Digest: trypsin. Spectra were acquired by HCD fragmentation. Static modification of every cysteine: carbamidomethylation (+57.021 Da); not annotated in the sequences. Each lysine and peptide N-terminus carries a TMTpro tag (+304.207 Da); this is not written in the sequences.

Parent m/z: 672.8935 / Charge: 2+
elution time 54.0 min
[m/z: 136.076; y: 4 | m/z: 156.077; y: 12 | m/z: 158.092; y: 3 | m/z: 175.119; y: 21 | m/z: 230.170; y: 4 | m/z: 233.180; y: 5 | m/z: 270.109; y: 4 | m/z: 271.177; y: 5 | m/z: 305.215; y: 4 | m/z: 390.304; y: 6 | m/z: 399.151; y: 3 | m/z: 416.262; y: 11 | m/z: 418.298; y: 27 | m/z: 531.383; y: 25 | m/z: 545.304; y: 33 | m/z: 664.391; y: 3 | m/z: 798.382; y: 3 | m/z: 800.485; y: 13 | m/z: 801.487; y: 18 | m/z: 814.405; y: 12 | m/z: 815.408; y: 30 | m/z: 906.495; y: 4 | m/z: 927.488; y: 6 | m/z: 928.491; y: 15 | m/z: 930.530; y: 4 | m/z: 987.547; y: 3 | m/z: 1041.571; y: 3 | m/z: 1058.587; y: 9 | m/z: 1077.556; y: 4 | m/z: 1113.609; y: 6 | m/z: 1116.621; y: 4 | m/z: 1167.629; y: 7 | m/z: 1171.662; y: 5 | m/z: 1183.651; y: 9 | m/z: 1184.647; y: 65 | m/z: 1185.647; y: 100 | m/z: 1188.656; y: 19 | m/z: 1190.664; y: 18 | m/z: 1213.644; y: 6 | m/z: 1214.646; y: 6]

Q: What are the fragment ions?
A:
| m/z | ion |
|---|---|
| 175.119 | y1 |
| 416.262 | y4 |
| 545.304 | y5 |
| 814.405 | y8 |
| 927.488 | y9 |
| 418.298 | b1 |
| 531.383 | b2 |
| 800.485 | b5 |
| 158.092 | y1-NH3 |
| 271.177 | y2-NH3 |
| 390.304 | a1 |
| 270.109 | PGD internal |
| 399.151 | PGDE internal |
| 305.215 | cleaved tag |

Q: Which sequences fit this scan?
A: LLPGDEGALR (99%)

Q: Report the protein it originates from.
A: Ectopic P granules protein 5 homolog (Epg5, Q80TA9), residues 2012 to 2021.

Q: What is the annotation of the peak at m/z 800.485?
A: The peak at m/z 800.485 is the ion b5, which here means the first 5 residues (LLPGD), charge 1+.

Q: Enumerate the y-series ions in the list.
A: y1, y4, y5, y8 and y9.

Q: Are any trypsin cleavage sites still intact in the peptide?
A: No.